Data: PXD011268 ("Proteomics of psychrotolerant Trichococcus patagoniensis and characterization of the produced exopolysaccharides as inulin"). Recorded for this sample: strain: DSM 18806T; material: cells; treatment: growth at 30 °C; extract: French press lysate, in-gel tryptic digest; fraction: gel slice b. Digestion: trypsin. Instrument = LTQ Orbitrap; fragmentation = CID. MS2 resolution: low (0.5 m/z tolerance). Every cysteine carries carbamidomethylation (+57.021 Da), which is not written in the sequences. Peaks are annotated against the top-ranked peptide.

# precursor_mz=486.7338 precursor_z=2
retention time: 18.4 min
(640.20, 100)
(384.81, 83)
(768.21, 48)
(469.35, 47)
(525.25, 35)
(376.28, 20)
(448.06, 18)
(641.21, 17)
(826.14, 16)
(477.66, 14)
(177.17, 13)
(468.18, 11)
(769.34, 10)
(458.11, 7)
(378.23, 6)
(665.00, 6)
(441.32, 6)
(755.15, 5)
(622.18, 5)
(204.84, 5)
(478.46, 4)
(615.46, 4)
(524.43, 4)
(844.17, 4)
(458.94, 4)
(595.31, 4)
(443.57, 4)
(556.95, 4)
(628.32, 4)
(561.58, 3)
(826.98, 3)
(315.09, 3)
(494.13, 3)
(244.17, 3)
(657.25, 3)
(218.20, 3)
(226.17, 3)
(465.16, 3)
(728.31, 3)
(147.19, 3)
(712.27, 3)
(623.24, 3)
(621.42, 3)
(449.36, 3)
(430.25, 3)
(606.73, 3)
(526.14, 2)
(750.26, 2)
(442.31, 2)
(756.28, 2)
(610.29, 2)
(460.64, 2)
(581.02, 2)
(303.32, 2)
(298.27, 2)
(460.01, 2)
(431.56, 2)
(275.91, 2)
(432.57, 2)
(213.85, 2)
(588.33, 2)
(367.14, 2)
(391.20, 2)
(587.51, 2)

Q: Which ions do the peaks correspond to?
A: 218.20: y2, 525.25: y4, 640.20: y5, 768.21: y6, 384.81: y6++, 204.84: b2, 448.06: b4, 595.31: b5, 755.15: b6, 826.14: b7, 622.18: y5-H2O, 750.26: y6-H2O, 315.09: b3-H2O, 177.17: a2, 477.66: parent-H2O++, 526.14: y4 13C, 641.21: y5 13C, 756.28: b6 13C, 769.34: y6 13C, 826.98: b7 13C

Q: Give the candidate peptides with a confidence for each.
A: GFKDFCAK
P(correct): 99%

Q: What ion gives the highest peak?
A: Identity of m/z 640.20: y5 - the last 5 residues (DFCAK), charge 1+.

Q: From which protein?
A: Formate acetyltransferase (C8U37_10680, A0A2T5IM95), residues 372 to 379.